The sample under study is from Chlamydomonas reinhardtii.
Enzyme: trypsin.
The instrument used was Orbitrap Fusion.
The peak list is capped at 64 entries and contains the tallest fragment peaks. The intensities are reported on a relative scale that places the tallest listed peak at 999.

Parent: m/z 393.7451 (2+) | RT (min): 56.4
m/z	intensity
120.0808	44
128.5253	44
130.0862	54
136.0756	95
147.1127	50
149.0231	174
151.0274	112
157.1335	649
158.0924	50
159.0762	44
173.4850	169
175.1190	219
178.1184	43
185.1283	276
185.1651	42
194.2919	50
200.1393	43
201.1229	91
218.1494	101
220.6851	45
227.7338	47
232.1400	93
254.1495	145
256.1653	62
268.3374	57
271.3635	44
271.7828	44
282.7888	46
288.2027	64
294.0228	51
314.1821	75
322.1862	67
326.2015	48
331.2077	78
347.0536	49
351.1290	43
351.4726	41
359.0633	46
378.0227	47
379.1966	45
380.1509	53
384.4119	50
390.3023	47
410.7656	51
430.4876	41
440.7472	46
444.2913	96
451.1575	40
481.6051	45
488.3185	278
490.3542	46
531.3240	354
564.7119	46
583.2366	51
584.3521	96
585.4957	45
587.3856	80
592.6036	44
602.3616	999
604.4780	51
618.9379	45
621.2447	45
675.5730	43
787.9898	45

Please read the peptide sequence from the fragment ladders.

For the precursor at m/z 393.7451 in charge state 2+, the neutral mass is 785.476 Da.

y ions, from the C-terminus, starting at water plus a proton (19.018):
y1 175.1190: +156.1012 = R
y2 232.1400: +57.0210 = G
y3 331.2077: +99.0677 = V
y4 444.2913: +113.0836 = L/I
y5 531.3240: +87.0327 = S
y6 602.3616: +71.0376 = A
From the final y ion to the whole peptide (MH+): 184.12 = maybe A + L/I; order not shown

b fragments, read from the N-terminus, starting with one proton (1.007):
b2 185.1283: +184.1210 = maybe A + L/I; order not shown
b3 256.1653: +71.0370 = A

Result: [gap 184.1210]ASLVGR, incomplete where a mass is shown. L stands for leucine or isoleucine, which have the same mass.

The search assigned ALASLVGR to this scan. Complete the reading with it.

Gap 184.1210 -> AL (184.121)
Whole peptide: calculated 785.476 Da, measured 785.476.

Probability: 0.99
Fragment ions:
mz,ion
157.1335,a2
158.0924,y1-17
159.0762,int. AS
175.1190,y1
185.1283,b2
201.1229,int. SL
232.1400,y2
256.1653,b3
314.1821,y3-17
331.2077,y3
444.2913,y4
531.3240,y5
584.3521,y6-18
602.3616,y6